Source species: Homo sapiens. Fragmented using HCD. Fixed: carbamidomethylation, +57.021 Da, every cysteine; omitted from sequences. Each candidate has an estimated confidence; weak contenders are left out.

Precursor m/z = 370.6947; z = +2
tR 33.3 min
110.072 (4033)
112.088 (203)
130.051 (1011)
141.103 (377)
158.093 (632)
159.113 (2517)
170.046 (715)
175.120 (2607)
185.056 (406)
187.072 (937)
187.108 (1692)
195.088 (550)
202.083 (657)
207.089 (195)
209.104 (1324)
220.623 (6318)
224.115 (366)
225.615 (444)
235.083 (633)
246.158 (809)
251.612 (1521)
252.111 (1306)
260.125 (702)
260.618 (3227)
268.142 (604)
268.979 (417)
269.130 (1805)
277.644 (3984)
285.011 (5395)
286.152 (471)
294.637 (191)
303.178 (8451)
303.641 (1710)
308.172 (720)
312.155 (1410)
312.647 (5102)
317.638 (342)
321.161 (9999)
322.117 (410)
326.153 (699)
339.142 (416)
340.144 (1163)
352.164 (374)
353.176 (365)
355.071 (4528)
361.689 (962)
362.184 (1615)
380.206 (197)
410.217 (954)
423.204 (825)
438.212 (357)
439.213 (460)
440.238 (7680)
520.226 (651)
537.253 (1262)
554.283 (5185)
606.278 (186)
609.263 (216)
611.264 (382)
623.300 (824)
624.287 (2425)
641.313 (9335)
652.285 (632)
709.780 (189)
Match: VSNHGAR, 99%
Precursor mass error: +3.1 ppm; Bond coverage: 6 of 6; From protein: 2-Hydroxyacid oxidase 1 (HAO1, Q9UJM8); Protein's organism: Homo sapiens
Annotation: imm. H at 110.07; imm. R-NH3 at 112.09; y(1)-NH3 at 158.09; a(2) at 159.11; y(1) at 175.12; b(2) at 187.11; internal HG at 195.09; internal SN at 202.08; y(4)++ at 220.62; internal NH-CO at 224.12; y(2) at 246.16; internal NH at 252.11; y(5)-NH3++ at 269.13; y(5)++ at 277.64; y(3)-NH3 at 286.15; y(3) at 303.18; y(6)-H2O++ at 312.16; y(6)-NH3++ at 312.65; y(6)++ at 321.16; internal SNH at 339.14; parent-H2O++ at 361.69; parent-NH3++ at 362.18; a(4) at 410.22; b(4) at 438.21; y(4) at 440.24; y(5)-NH3 at 537.25; y(5) at 554.28; y(6)-H2O at 623.30; y(6)-NH3 at 624.29; y(6) at 641.31